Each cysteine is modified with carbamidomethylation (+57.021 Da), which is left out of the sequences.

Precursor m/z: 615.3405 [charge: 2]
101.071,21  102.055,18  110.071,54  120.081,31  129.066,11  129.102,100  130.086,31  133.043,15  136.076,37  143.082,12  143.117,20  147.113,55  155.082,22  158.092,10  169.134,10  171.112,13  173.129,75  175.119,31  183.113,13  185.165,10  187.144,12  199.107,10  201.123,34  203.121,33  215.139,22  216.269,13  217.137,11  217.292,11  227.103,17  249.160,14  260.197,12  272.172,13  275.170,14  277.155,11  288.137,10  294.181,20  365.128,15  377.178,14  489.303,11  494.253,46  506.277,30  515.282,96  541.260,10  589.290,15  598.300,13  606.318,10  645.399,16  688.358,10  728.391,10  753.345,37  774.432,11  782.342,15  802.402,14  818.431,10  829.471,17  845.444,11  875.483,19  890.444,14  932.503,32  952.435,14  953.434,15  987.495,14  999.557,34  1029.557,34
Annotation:
147.11: y1 +K
260.20: y2 +L
489.30: y4 +TQ
774.43: y7 +EGV
875.48: y8 +T
932.50: y9 +G
1029.56: y10 +P
515.28: y10^2
201.12: b2 +TV
129.10: y1-H2O
130.09: y1-NH3
506.28: y10-H2O^2
183.11: b2-H2O
173.13: a2
541.26: internal-PGTEGV
101.07: Imm-Q
102.06: Imm-E
Best match: TVPGTEGVTQLK
How sure: confident
Modifications: none
Molecular formula: C53H92N14O19
Calculated mass: 1228.6663 Da
Mass error: +0.1 ppm
Explained intensity: 42%
Bond coverage: 7 of 11
From protein: Zinc finger FYVE domain-containing protein 21 (ZFYVE21, Q9BQ24)
Species: Homo sapiens

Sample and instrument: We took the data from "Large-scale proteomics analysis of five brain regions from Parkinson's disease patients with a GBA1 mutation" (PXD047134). Species of origin: Homo sapiens. Recorded for this sample: material: brain tissue; clinical group: idiopathic Parkinson's disease. Cleavage enzyme: trypsin. Precursors were fragmented using HCD; instrument: Q Exactive HF.